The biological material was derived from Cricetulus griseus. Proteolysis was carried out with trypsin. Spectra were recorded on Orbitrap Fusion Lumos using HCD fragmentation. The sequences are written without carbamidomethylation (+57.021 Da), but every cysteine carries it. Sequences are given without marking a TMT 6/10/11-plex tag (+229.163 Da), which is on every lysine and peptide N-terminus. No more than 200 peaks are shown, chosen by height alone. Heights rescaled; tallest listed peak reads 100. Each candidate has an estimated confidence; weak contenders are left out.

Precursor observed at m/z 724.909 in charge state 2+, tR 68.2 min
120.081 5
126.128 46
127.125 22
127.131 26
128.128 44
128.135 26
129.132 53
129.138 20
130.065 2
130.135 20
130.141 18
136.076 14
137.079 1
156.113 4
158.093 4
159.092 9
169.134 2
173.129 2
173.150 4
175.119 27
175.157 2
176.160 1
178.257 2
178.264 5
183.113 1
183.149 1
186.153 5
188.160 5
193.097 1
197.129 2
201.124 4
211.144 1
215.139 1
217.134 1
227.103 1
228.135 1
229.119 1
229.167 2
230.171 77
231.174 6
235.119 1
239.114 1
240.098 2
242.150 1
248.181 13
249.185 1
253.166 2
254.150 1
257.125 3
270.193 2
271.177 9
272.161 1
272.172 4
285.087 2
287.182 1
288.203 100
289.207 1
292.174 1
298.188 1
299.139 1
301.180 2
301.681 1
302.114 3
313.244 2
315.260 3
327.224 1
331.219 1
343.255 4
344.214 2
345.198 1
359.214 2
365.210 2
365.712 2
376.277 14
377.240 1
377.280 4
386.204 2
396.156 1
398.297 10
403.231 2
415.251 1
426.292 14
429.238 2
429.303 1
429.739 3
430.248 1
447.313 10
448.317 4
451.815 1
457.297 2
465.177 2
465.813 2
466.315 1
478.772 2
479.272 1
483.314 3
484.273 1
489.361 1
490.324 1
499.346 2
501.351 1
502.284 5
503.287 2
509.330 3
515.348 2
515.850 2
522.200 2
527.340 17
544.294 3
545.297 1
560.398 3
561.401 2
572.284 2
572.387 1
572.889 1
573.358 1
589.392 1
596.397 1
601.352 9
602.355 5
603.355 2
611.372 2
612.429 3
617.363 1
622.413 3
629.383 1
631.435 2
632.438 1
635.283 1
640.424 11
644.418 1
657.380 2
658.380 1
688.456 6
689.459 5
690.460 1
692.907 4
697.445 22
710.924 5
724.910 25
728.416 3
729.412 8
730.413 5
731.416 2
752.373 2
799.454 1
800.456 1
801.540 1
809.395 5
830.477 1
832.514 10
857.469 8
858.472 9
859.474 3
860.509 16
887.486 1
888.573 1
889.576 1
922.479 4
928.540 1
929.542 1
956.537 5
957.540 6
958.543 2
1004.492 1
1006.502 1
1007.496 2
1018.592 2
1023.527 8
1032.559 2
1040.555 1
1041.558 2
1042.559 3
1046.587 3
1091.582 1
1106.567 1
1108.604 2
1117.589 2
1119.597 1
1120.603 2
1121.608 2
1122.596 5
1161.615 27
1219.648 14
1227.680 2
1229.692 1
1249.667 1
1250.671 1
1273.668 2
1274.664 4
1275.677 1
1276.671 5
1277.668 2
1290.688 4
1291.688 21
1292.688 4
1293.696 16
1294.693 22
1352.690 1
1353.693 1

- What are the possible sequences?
  PVTLGYWDIR
Match probability: 0.99

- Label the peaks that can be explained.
  175.119 y1+, 288.203 y2+, 403.231 y3+, 752.373 y5+, 809.395 y6+, 922.479 y7+, 1023.527 y8+, 1122.596 y9+, 327.224 b1+, 426.292 b2+, 527.340 b3+, 640.424 b4+, 697.445 b5+, 860.509 b6+, 1046.587 b7+, 1161.615 b8+, 158.093 y1-NH3+, 270.193 y2-H2O+, 271.177 y2-NH3+, 386.204 y3-NH3+, 572.284 y4-NH3+, 1006.502 y8-NH3+, 509.330 b3-H2O+, 622.413 b4-H2O+, 398.297 a2+, 499.346 a3+, 612.429 a4+, 832.514 a6+, 1018.592 a7+, 724.910 parent++, 173.129 int VT-CO, 183.113 int VT-H2O, 197.129 int TL-H2O, 201.124 int VT, 215.139 int TL, 229.119 int DI, 254.150 int TLG-H2O, 272.161 int TLG, 302.114 int WD, 465.177 int YWD, 522.200 int GYWD, 136.076 immonium Y, 159.092 immonium W, 230.171 intact tag, 126.128 reporter, 127.125 reporter, 127.131 reporter, 128.128 reporter, 128.135 reporter, 129.132 reporter, 129.138 reporter, 130.135 reporter, 130.141 reporter, 137.079 immonium Y isotope, 231.174 intact tag isotope, 289.207 y2+ isotope
Likely also present: GQSVQQVYYSIGALAK [z=3] - 376.277 y1+, 415.251 b2+, 447.313 y2+, 502.284 b3+, 560.398 y3+, 601.352 b4+, 631.435 y4+, 688.456 y5+, 729.412 b5+, 801.540 y6+, 857.469 b6+, 888.573 y7+, 956.537 b7+, 1119.597 b8+